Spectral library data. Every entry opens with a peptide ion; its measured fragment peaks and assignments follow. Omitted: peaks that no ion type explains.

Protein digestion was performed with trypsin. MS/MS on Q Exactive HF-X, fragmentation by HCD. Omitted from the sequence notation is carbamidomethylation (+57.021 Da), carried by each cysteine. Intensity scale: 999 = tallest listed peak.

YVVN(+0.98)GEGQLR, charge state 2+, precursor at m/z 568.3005
[102.057,53] immonium E
[136.078,668] immonium Y
[175.121,119] y1+
[187.074,45] int(GE)
[235.147,999] a2+
[263.143,506] b2+
[288.207,28] y2+
[437.231,91] y8++
[473.289,116] y4+
[602.334,58] y5+
[659.356,307] y6+
[757.357,49] y7-NH3+
[774.385,748] y7+
[855.439,40] y8-H2O+
[873.455,745] y8+
[972.522,45] y9+
Est. probability: 0.99

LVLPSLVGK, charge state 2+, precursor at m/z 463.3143
[129.104,88] y1-H2O+
[130.088,41] y1-NH3+
[147.115,74] y1+
[167.083,17] int(PS-H2O)
[173.131,20] int(SL-CO)
[183.151,31] int(LP-CO)
[185.094,38] int(PS)
[185.167,999] a2+
[201.126,37] int(SL)
[204.137,72] y2+
[211.147,27] int(LP)
[213.163,830] b2+
[280.169,46] int(LPS-H2O)
[298.181,127] int(LPS)
[300.694,205] y6++
[303.207,115] y3+
[326.250,40] b3+
[357.236,97] y7++
[397.251,137] int(VLPS)
[411.266,42] int(LPSL)
[416.292,52] y4+
[454.270,19] int(PSLVG)
[482.339,44] a5+
[503.324,103] y5+
[510.335,72] b5+
[582.368,26] y6-H2O+
[600.380,776] y6+
[695.450,36] y7-H2O+
[713.466,578] y7+
[812.536,67] y8+
Est. probability: 0.99

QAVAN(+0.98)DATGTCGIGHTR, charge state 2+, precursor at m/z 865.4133
[101.072,86] a1+
[172.111,148] a2+
[175.121,127] y1+
[182.095,98] b2-H2O+
[183.079,78] b2-NH3+
[200.106,482] b2+
[276.170,143] y2+
[281.165,119] b3-H2O+
[282.150,273] b3-NH3+
[299.175,704] b3+
[302.102,120] int(AN(+0.98)D)
[352.203,110] b4-H2O+
[353.188,146] b4-NH3+
[370.211,139] b4+
[373.141,92] int(AN(+0.98)DA)
[467.232,154] b5-H2O+
[470.253,404] y4+
[582.260,95] b6-H2O+
[583.340,75] y5+
[623.296,125] y12++
[640.363,153] y6+
[680.812,207] y13++
[716.324,276] y14++
[765.864,177] y15++
[800.385,109] y7+
[856.404,711] p-H2O++
[856.903,999] p-NH3++
[901.447,84] y8+
[958.465,329] y9+
[1059.511,321] y10+
[1130.561,377] y11+
[1245.572,226] y12+
[1360.615,434] y13+
[1431.645,508] y14+
[1530.693,126] y15+
Est. probability: 0.99

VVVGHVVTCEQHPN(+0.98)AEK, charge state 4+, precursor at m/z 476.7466
[102.057,198] immonium E
[110.073,462] immonium H
[129.104,999] y1-H2O+
[130.089,166] y1-NH3+
[147.115,283] y1+
[171.152,806] a2+
[199.147,223] b2+
[258.147,131] y2-H2O+
[276.159,89] y2+
[294.160,363] int(VGH)
[347.197,126] y3+
[393.232,173] int(VVGH)
[492.301,93] b5+
[517.249,188] y13+++
[536.255,196] y14+++
[559.280,335] y5+
[569.281,178] y15+++
[602.299,91] y16+++
[607.767,129] y10++
[657.296,466] y11++
[706.841,151] y12++
Est. probability: 0.98

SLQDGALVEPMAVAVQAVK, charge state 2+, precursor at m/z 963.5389
[101.073,223] immonium Q
[129.104,225] y1-H2O+
[143.120,209] int(AV-CO)
[147.115,170] y1+
[171.115,154] int(AV)
[173.131,190] a2+
[201.126,248] b2+
[229.120,158] int(VE)
[242.153,103] int(LQ)
[244.096,326] int(QD)
[329.188,164] b3+
[342.207,192] int(LVE)
[426.203,217] b4-H2O+
[444.211,217] b4+
[445.283,167] y4+
[483.228,126] b5-H2O+
[554.262,305] b6-H2O+
[572.272,346] b6+
[615.393,187] y6+
[667.349,129] b7-H2O+
[685.359,216] b7+
[784.419,113] b8+
[1013.595,999] y10+
[1124.612,111] y11-H2O+
[1142.641,912] y11+
[1241.711,684] y12+
[1354.788,406] y13+
[1597.862,128] y16+
Est. probability: 0.99